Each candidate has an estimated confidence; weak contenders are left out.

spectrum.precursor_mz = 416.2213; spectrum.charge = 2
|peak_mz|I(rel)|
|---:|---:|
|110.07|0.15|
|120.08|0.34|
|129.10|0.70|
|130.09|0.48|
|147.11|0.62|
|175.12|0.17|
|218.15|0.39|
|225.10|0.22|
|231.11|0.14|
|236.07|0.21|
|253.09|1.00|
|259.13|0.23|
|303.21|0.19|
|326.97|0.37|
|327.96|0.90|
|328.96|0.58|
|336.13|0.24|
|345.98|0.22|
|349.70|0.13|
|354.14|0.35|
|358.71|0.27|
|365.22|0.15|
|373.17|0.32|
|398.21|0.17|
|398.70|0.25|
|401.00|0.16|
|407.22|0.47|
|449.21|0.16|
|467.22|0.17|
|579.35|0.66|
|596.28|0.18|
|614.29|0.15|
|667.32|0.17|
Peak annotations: y1 147.11, y2 218.15, y3 365.22, y5 579.35, y6++ 358.71, b2 253.09, b3 354.14, b4 467.22, b5 614.29, y1-H2O 129.10, y1-NH3 130.09, y6-H2O++ 349.70, b3-H2O 336.13, b4-H2O 449.21, b5-H2O 596.28, b6-H2O 667.32, a2 225.10, parent-H2O++ 407.22, imm. H 110.07, imm. F 120.08
Assignment: DHTLFAK
Chance of being right: 99%
Molecular formula: C38H58N10O11
Bonds covered: 6 of 6
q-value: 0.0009
Organism: Escherichia coli

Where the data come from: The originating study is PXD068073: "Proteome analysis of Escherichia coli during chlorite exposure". Sample source (organism): Escherichia coli. Purified Spy bands digested with trypsin (SP3), SPE cleanup, 20 ng peptides; Vanquish Neo nanoLC, AuroraXT C18 column, 35 min gradient, Orbitrap Astral DDA. The digest was prepared with trypsin. For these measurements the instrument was Orbitrap Astral.